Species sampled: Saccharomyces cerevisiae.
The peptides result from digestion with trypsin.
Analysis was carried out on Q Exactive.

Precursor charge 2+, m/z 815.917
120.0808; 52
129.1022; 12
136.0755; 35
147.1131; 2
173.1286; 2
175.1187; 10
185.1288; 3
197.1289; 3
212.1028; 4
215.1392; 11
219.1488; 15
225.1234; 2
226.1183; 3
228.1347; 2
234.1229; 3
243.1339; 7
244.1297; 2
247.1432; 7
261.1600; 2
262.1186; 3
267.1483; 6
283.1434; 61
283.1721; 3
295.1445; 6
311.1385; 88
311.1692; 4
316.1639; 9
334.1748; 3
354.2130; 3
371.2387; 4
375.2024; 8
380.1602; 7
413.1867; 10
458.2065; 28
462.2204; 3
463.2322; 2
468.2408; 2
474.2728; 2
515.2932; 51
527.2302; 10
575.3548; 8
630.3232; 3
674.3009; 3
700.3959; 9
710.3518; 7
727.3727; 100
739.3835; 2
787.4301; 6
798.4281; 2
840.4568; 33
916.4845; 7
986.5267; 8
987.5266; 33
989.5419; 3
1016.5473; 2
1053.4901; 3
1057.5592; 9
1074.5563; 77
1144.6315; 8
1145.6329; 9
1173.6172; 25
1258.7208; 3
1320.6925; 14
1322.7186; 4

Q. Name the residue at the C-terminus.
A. Residue: arginine (R).

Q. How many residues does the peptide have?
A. A total of 14 residues.

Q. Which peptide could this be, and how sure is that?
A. YFFVSFIPDGSPVR 0.99

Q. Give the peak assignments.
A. 175.1187 = y1, 371.2387 = y3, 515.2932 = y5, 630.3232 = y6, 727.3727 = y7, 840.4568 = y8, 987.5266 = y9, 1074.5563 = y10, 1173.6172 = y11, 1320.6925 = y12, 311.1385 = b2, 458.2065 = b3, 354.2130 = y3-NH3, 710.3518 = y7-NH3, 283.1434 = a2, 197.1289 = internal PV, 219.1488 = internal FV-CO, 247.1432 = internal FV, 261.1600 = internal FI, 267.1483 = internal FF-CO, 295.1445 = internal FF, 316.1639 = internal FVS-H2O, 334.1748 = internal FVS, 120.0808 = immonium F, 136.0755 = immonium Y

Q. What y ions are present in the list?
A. y1, y3, y5, y6, y7, y8, y9, y10, y11 and y12.

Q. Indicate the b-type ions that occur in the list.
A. b2 and b3.

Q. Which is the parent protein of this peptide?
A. Twinfilin-1 (TWF1, P53250), residues 75 to 88.